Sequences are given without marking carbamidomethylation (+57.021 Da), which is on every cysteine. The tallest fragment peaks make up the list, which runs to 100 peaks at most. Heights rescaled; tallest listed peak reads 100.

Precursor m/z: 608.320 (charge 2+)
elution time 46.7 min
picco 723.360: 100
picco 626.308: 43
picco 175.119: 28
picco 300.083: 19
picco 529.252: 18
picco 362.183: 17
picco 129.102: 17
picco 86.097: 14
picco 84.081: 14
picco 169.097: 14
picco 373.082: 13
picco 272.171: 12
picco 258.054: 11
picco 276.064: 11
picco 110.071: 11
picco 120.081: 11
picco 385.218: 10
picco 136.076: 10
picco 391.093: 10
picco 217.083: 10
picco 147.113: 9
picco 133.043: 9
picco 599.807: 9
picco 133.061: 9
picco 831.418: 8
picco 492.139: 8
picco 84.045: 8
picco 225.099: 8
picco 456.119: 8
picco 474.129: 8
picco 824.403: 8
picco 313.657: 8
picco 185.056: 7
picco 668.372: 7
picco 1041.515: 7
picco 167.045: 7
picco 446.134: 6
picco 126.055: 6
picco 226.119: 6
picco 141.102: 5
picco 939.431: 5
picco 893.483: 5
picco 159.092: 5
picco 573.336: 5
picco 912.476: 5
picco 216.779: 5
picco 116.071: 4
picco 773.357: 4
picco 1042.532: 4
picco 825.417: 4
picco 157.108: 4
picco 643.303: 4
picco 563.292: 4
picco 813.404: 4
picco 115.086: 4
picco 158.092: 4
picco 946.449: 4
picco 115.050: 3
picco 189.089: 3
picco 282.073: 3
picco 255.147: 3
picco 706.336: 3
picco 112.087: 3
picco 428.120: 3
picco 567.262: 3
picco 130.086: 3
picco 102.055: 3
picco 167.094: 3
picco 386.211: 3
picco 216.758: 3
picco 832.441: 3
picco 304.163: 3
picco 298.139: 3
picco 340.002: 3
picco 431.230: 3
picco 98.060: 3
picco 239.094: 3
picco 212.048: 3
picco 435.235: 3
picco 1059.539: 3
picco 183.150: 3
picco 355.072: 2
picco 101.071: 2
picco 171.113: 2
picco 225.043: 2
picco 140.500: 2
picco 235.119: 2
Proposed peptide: RLDGIEEVER
Confidence: strong
Modifications: none
Share of listed intensity explained: 17%
Source protein: Filamin-A-interacting protein 1 (FILIP1, Q7Z7B0)
Position in protein: 599-608
Measured neutral mass: 1214.625 Da
Residues whose order the peaks leave open: G4-E7
Peak labels:
ion	m/z
y1	175.119
y2	304.163
y7	831.418
y8	946.449
y9	1059.539
b3	385.218
b7	813.404
b8	912.476
b9	1041.515
y1-H2O	157.108
y1-NH3	158.092
y5-H2O	643.303
parent-NH3++	599.807
imm(E-H2O)	84.045
imm(L/I)	86.097
imm(E)	102.055
imm(R-NH3)	112.087

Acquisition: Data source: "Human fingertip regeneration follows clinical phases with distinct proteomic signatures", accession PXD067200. The specimen is from Homo sapiens. The sample: material: wound fluid; clinical group: fingertip amputation wound; treatment: silicone finger cap. The proteins had been digested by trypsin. Data were collected on Q Exactive HF.